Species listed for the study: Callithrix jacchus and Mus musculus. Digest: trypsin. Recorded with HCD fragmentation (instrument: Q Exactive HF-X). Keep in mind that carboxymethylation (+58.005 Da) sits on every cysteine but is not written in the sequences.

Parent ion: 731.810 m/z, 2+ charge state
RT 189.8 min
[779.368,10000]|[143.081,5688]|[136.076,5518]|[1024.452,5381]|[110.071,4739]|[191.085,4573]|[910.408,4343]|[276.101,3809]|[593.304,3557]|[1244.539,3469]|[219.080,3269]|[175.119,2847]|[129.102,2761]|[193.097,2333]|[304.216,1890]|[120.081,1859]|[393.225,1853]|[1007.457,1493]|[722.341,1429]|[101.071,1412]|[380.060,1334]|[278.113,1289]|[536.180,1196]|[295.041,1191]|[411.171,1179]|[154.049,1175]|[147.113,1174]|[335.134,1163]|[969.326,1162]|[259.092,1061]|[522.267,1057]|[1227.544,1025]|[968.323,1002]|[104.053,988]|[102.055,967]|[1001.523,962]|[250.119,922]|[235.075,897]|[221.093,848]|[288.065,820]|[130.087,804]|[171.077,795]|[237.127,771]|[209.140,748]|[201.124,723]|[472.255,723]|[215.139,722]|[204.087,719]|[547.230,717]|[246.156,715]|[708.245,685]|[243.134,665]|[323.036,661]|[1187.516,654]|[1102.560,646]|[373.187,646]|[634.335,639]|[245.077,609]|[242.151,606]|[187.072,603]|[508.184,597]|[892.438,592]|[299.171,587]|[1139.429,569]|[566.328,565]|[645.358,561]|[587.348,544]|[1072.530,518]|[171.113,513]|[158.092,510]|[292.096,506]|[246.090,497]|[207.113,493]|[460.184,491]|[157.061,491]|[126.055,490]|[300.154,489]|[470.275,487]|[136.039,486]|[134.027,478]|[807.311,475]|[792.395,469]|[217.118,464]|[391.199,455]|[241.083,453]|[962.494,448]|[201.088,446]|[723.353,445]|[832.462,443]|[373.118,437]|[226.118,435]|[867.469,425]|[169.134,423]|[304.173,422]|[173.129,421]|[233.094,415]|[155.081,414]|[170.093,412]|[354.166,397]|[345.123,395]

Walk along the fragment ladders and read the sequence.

Precursor record: m/z 731.810 | charge 2+ | neutral mass 1461.605 Da.

The y ions, taken from the C-terminus, build up from water plus a proton (19.018):
y1 175.119: +156.101 = R
y2 246.156: +71.037 = A
y3 393.225: +147.069 = F
y4 522.267: +129.042 = E
y5 593.304: +71.037 = A
y6 722.341: +129.037 = E
y7 779.368: +57.027 = G
y8 910.408: +131.040 = M
y9 1024.452: +114.044 = N
y10 1187.516: +163.064 = Y
y11 1244.539: +57.023 = G
Subtract the last y ion from the whole peptide (MH+): 218.07 = a gap (could be A + M(+15.99), or M + S, in either order)

With a proton (1.007) as the starting point, the b ladder from the N-terminus reads:
b2 219.080: +218.073 = a gap (could be A + M(+15.99), or M + S, in either order)
b3 276.101: +57.021 = G

From these steps alone: (218.073 Da)GYNMGEAEFAR.

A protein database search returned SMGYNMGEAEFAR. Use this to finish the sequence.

SM accounts for the 218.073 gap (calc. 218.073).
Its calculated mass is 1461.602 Da, and the precursor gives 1461.605.

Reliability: confident, 99%
Peak assignments: imm. E (102.055), imm. M (104.053), imm. F (120.081), imm. Y (136.076), y1-NH3 (158.092), y1 (175.119), GE internal (187.072), a2 (191.085), GY-CO internal (193.097), EA internal (201.088), b2 (219.080), GY internal (221.093), NM internal (246.090), y2 (246.156), YN-CO internal (250.119), b3 (276.101), YN internal (278.113), GYN internal (335.134), y3 (393.225), y4 (522.267), b5-NH3 (536.180), y5 (593.304), y6 (722.341), y7 (779.368), y8 (910.408), y9 (1024.452), y10 (1187.516), y11 (1244.539)